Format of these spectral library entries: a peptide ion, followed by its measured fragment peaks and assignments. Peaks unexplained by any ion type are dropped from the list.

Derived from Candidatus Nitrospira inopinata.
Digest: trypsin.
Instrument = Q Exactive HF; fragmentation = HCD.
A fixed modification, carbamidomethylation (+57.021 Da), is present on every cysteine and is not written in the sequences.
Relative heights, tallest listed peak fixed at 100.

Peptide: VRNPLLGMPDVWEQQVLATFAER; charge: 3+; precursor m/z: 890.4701
200.140 ... 5% QV-CO internal;
213.088 ... 25% PD internal;
228.134 ... 7% QV internal;
239.150 ... 10% b2-NH3;
256.178 ... 4% b2;
257.124 ... 8% QQ internal;
304.162 ... 6% y2;
312.156 ... 17% PDV internal;
316.130 ... 8% WE internal;
339.167 ... 5% y6-NH3++;
370.221 ... 6% b3;
375.201 ... 14% y3;
498.237 ... 6% PDVW internal;
522.268 ... 17% y4;
552.363 ... 4% a5;
572.812 ... 6% y10-H2O++;
580.358 ... 14% b5;
623.316 ... 31% y5;
627.279 ... 9% PDVWE internal;
665.445 ... 6% a6;
689.869 ... 6% b12++;
693.442 ... 29% b6;
694.353 ... 57% y6;
750.463 ... 18% b7;
754.390 ... 5% b13++;
755.335 ... 7% PDVWEQ internal;
807.438 ... 100% y7;
853.510 ... 23% a8;
881.504 ... 68% b8;
906.507 ... 63% y8;
1017.535 ... 8% y9-NH3;
1034.566 ... 39% y9;
1093.585 ... 60% b10;
1145.600 ... 13% y10-NH3;
1162.625 ... 35% y10;
1192.653 ... 41% b11;
1291.666 ... 26% y11;
1350.740 ... 9% a12;
1378.730 ... 19% b12;
1477.745 ... 14% y12;
1479.773 ... 6% a13;
1507.780 ... 16% b13;
1635.828 ... 8% b14;
1788.891 ... 6% y15
Conf.: near certain